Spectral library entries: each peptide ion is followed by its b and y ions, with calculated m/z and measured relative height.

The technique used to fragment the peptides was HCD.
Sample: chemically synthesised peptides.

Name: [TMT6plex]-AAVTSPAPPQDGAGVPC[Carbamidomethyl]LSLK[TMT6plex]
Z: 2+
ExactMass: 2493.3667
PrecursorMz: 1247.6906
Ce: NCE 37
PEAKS
* 301.207; 2500 b1
* 372.244; 5600 b2
* 376.276; 3300 y1
* 471.313; 5600 b3
* 489.360; 1500 y2
* 572.361; 4699 b4
* 576.392; 2199 y3
* 659.393; 5097 b5
* 689.476; 900 y4
* 756.445; 200 b6
* 785.927; 200 y13^2
* 827.482; 5000 b7
* 834.453; 3000 y14^2
* 849.507; 400 y5
* 924.535; 100 b8
* 946.559; 9999 y6
* 1045.628; 400 y7
* 1102.649; 1000 y8
* 1149.646; 100 b10
* 1173.686; 200 y9
* 1230.708; 1600 y10
* 1264.673; 500 b11
* 1345.735; 300 y11
* 1449.754; 200 b14
* 1548.822; 200 b15
* 1570.846; 300 y13
* 1667.899; 600 y14

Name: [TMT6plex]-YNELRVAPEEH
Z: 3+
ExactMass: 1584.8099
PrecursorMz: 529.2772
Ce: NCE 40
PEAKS
* 156.077; 9999 y1
* 256.111; 100 y4^2
* 285.119; 800 y2
* 393.234; 600 b1
* 414.162; 100 y3
* 453.256; 1800 b5^2
* 475.756; 400 y8^2
* 502.790; 700 b6^2
* 507.276; 1000 b2
* 511.215; 700 y4
* 538.309; 2400 b7^2
* 582.252; 200 y5
* 586.835; 500 b8^2
* 636.319; 2500 b3
* 651.356; 3798 b9^2
* 715.878; 1500 b10^2
* 749.403; 500 b4
* 1075.610; 100 b7

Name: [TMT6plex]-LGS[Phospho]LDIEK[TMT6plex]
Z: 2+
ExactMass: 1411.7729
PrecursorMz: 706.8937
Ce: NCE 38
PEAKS
* 343.254; 6601 b1
* 376.276; 9999 y1
* 400.276; 3300 b2
* 505.318; 4299 y2
* 618.402; 8500 y3
* 733.429; 2400 y4
* 795.385; 500 b5
* 846.513; 1700 y5

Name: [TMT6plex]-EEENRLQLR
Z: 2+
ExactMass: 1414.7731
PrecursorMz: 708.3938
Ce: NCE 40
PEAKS
* 175.119; 9999 y1
* 288.203; 1600 y2
* 343.227; 200 y5^2
* 359.213; 4199 b1
* 400.248; 1999 y6^2
* 416.262; 1400 y3
* 444.225; 2300 b5^2
* 464.770; 1000 y7^2
* 488.255; 4099 b2
* 500.767; 600 b6^2
* 529.291; 1899 y8^2
* 529.346; 1800 y4
* 564.796; 2500 b7^2
* 617.298; 4199 b3
* 621.338; 1999 b8^2
* 685.447; 600 y5
* 731.341; 2099 b4
* 799.490; 1200 y6
* 887.442; 1000 b5
* 928.532; 600 y7
* 1000.526; 600 b6
* 1057.575; 900 y8
* 1128.585; 1400 b7